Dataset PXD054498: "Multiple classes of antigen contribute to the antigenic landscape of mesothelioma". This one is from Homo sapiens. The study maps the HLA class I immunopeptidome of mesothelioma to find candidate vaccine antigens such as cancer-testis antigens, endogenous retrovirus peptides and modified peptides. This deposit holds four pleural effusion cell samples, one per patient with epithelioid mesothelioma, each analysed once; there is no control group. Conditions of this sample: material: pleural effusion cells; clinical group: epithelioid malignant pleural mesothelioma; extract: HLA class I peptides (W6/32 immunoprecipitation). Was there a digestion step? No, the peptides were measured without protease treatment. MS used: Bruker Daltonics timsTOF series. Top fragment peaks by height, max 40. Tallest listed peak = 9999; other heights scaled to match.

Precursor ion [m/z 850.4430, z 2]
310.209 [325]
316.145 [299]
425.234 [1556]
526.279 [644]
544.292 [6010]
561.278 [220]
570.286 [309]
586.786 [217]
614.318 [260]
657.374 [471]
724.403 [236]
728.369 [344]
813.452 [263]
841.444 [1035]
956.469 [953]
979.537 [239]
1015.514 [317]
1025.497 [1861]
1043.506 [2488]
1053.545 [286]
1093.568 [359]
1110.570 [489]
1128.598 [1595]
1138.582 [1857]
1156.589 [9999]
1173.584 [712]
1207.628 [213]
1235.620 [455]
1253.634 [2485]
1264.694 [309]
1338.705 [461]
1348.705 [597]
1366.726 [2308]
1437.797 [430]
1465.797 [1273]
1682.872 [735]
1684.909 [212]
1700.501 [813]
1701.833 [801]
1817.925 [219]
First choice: NLRETNLDSLPLVDT 99%
PTMs: none
Chemical formula: C72H122N20O27
Mass error: -4.3 ppm
Cleavages seen: 9 of 14
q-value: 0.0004
Protein: Vimentin (VIM, P08670)
Location: 422-436
Species: Homo sapiens
Order not fixed by the main ion series: N1-T5, D14-T15
Assignments: b10 at 1156.589; y5 at 544.292; b9 at 1043.506; b11 at 1253.634; b12 at 1366.726; b9-H2O at 1025.497; b10-H2O at 1138.582; a10 at 1128.598; int. PLVD at 425.234; b13 at 1465.797; b7 at 841.444; b8 at 956.469; y5-H2O at 526.279; b12-H2O at 1348.705; y6 at 657.374; b11-H2O at 1235.620; a13 at 1437.797; b6 at 728.369; int. PLV at 310.209; a9 at 1015.514; b10-NH3++ at 570.286; y3-H2O at 316.145; a7 at 813.452; b5 at 614.318